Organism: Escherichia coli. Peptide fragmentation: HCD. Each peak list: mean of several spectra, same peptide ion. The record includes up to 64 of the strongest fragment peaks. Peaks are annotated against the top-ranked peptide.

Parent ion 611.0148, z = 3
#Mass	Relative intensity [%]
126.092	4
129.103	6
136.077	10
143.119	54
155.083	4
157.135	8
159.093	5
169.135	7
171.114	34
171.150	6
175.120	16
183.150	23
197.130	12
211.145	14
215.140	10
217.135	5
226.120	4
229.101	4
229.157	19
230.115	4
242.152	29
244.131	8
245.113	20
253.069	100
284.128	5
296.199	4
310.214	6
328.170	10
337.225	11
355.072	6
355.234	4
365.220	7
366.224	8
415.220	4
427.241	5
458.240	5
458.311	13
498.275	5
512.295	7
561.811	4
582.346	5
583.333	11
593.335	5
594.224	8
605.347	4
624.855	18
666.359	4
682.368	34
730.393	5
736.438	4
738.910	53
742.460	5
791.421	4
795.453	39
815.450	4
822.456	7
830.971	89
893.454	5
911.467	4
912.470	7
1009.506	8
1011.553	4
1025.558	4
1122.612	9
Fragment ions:
mz,ion
175.120,y1
458.311,y4
742.460,y7
624.855,y11 2+
682.368,y12 2+
738.910,y13 2+
795.453,y14 2+
830.971,y15 2+
171.114,b2
242.152,b3
355.234,b4
730.393,y13-NH3 2+
822.456,y15-NH3 2+
337.225,b4-H2O
143.119,a2
605.347,prec-NH3 3+
First choice: GLALLDLIEEGNLGLIR + a sodium ion in place of a proton (+21.982 Da) (site open) (0.99)
Protein's organism: Escherichia coli